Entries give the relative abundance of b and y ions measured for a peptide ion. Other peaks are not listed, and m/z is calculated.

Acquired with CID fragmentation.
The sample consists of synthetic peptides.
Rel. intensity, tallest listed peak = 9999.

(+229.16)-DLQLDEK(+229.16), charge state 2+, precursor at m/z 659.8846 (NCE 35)
345.197;3999 b1 | 376.276;2666 y1 | 458.281;1999 b2 |
505.318;8666 y2 | 586.340;3332 b3 | 620.345;2666 y3 |
699.424;1333 b4 | 733.429;2666 y4 | 814.451;9999 b5 |
861.488;1999 y5 | 943.493;1999 b6 | 974.572;2666 y6

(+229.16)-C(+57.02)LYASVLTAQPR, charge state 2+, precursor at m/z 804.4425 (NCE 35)
272.172;1363 y2 | 343.203;1363 y6++ | 390.201;6816 b1 |
392.737;606 y7++ | 400.230;1363 y3 | 471.267;1817 y4 |
503.285;6059 b2 | 553.304;303 y10++ | 572.315;3332 y5 |
609.846;606 y11++ | 666.348;6816 b3 | 685.399;4394 y6 |
737.385;6967 b4 | 784.468;4091 y7 | 824.417;3181 b5 |
871.500;6664 y8 | 923.486;4243 b6 | 942.537;7880 y9 |
1036.570;4243 b7 | 1105.600;9999 y10 | 1137.618;1970 b8 |
1208.655;909 b9 | 1218.684;6513 y11 | 1336.713;2727 b10 |
1433.766;1970 b11

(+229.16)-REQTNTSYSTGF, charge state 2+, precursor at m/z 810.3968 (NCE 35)
324.155;400 y3 | 386.271;600 b1 | 411.187;700 y4 |
480.259;800 b6++ | 515.314;2300 b2 | 523.775;2099 b7++ |
574.251;900 y5 | 605.307;5097 b8++ | 643.372;1500 b3 |
648.823;4699 b9++ | 661.283;1500 y6 | 699.347;4199 b10++ |
727.857;7699 b11++ | 744.420;9999 b4 | 762.330;1999 y7 |
858.463;1000 b5 | 876.373;500 y8 | 959.511;1200 b6 |
977.421;400 y9 | 1046.543;1300 b7 | 1105.480;400 y10 |
1209.606;2099 b8 | 1234.522;300 y11 | 1296.638;800 b9 |
1397.686;200 b10

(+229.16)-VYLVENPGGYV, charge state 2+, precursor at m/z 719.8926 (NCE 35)
281.150;714 y2 | 329.239;476 b1 | 492.302;7860 b2 |
605.386;1190 b3 | 606.288;2619 y6 | 704.454;1905 b4 |
735.331;953 y7 | 833.497;3096 b5 | 834.399;1429 y8 |
947.540;9999 b6 | 1101.614;476 b8 | 1110.547;476 y10 |
1158.636;3572 b9

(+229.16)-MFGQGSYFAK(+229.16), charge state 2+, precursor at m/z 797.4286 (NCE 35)
361.211;6098 b1 | 376.276;6000 y1 | 447.313;4599 y2 |
508.279;4399 b2 | 565.301;2600 b3 | 594.381;5800 y3 |
617.327;200 y9++ | 693.359;6401 b4 | 750.381;3000 b5 |
757.445;4799 y4 | 837.413;3601 b6 | 844.477;3100 y5 |
901.498;8900 y6 | 1000.476;4099 b7 | 1029.557;1600 y7 |
1086.578;8700 y8 | 1147.544;4499 b8 | 1218.582;5200 b9 |
1233.646;9999 y9

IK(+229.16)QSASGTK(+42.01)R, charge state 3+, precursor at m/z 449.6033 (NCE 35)
175.119;400 y1 | 236.178;300 b2++ | 295.666;500 y5++ |
300.208;2900 b3++ | 331.185;500 y6++ | 343.724;3000 b4++ |
345.224;600 y2 | 374.701;400 y7++ | 379.242;6000 b5++ |
422.758;2800 b6++ | 438.730;2700 y8++ | 471.349;4099 b2 |
501.793;300 b8++ | 503.294;4199 y4 | 586.845;300 b9++ |
590.326;9999 y5 | 599.408;900 b3 | 617.359;600 y9++ |
661.363;2500 y6 | 686.440;200 b4 | 748.395;1400 y7 |
757.477;200 b5

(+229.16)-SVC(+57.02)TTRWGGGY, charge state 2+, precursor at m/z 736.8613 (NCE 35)
239.103;1149 y2 | 296.124;575 y3 | 317.202;5864 b1 |
353.146;804 y4 | 398.690;1265 y7++ | 416.271;4826 b2 |
467.753;9999 b6++ | 529.230;575 y9++ | 539.225;4711 y5 |
560.792;2759 b7++ | 576.301;4826 b3 | 578.764;575 y10++ |
589.303;3908 b8++ | 617.814;4253 b9++ | 646.324;9882 b10++ |
677.349;5288 b4 | 695.326;4023 y6 | 778.397;4253 b5 |
796.374;4826 y7 | 897.421;4482 y8 | 934.498;2988 b6 |
1057.452;9193 y9 | 1120.577;230 b7 | 1156.520;6323 y10 |
1177.599;230 b8

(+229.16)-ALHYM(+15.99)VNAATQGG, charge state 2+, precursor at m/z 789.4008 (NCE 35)
301.207;741 b1 | 362.167;1111 y4 | 414.291;741 b2 |
433.204;1111 y5 | 480.762;370 b6++ | 504.241;741 y6 |
537.784;2221 b7++ | 551.350;1852 b3 | 573.302;6664 b8++ |
582.759;370 y11++ | 608.821;8149 b9++ | 618.284;2221 y7 |
639.301;741 y12++ | 659.345;6293 b10++ | 714.414;9999 b4 |
717.353;1482 y8 | 751.885;1111 b12++ | 861.449;741 b5 |
960.517;1482 b6 | 1027.451;370 y10 | 1074.560;741 b7 |
1145.598;1111 b8 | 1216.635;1111 b9 | 1317.682;370 b10

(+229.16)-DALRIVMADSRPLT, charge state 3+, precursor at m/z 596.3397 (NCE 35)
243.655;200 y4++ | 330.202;100 y3 | 343.213;800 b4++ |
345.197;400 b1 | 399.755;200 b5++ | 416.234;200 b2 |
449.290;300 b6++ | 486.303;900 y4 | 514.810;600 b7++ |
529.318;400 b3 | 550.328;400 b8++ | 551.800;200 y10++ |
573.336;4699 y5 | 607.842;9999 b9++ | 651.358;200 b10++ |
686.392;100 y12++ | 688.362;300 y6 | 721.911;1200 y13++ |
729.408;300 b11++ | 759.400;400 y7 | 890.440;400 y8 |
989.508;200 y9 | 1102.593;200 y10

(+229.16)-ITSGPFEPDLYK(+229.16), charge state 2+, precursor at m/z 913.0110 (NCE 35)
343.254;1600 b1 | 376.276;2099 y1 | 444.302;1300 b2 |
531.334;1600 b3 | 539.339;1300 y2 | 588.355;1899 b4 |
652.423;8197 y3 | 685.408;100 b5 | 741.888;100 y11++ |
767.450;300 y4 | 832.477;1000 b6 | 864.503;9999 y5 |
961.519;7797 b7 | 993.545;800 y6 | 1058.572;200 b8 |
1140.614;400 y7 | 1173.599;6098 b9 | 1237.667;2400 y8 |
1286.683;800 b10 | 1294.688;1999 y9 | 1381.720;1700 y10 |
1449.746;1400 b11 | 1482.768;3000 y11

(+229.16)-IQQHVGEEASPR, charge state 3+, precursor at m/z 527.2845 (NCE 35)
272.172;200 y2 | 343.254;200 b1 | 359.204;700 y3 |
368.719;8398 b4++ | 418.253;4899 b5++ | 422.712;400 y8++ |
430.241;1300 y4 | 446.764;1300 b6++ | 471.313;800 b2 |
491.241;700 y9++ | 511.285;1400 b7++ | 559.283;1200 y5 |
575.806;1899 b8++ | 599.371;3798 b3 | 611.325;300 b9++ |
654.841;400 b10++ | 688.326;800 y6 | 736.430;2099 b4 |
745.348;9999 y7 | 844.416;2300 y8

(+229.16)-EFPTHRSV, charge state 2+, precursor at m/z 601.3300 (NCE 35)
300.167;200 y5++ | 348.693;200 y6++ | 359.213;7299 b1 |
361.219;1000 y3 | 421.224;1400 b5++ | 422.227;500 y7++ |
498.278;1600 y4 | 499.274;9999 b6++ | 506.281;7201 b2 |
542.790;8798 b7++ | 696.379;8500 y6 | 704.382;3701 b4 |
841.441;2400 b5 | 843.447;9101 y7

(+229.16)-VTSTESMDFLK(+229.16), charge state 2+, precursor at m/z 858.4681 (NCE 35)
329.239;1899 b1 | 376.276;3300 y1 | 430.286;1000 b2 |
489.360;1500 y2 | 517.318;800 b3 | 600.313;400 y8++ |
618.366;1000 b4 | 636.428;9999 y3 | 747.409;2700 b5 |
751.455;1700 y4 | 834.441;1200 b6 | 882.496;800 y5 |
965.481;700 b7 | 969.528;2600 y6 | 1080.508;9398 b8 |
1098.570;1000 y7 | 1199.618;1000 y8 | 1227.576;1500 b9 |
1286.650;1300 y9 | 1340.661;1800 b10 | 1387.698;3401 y10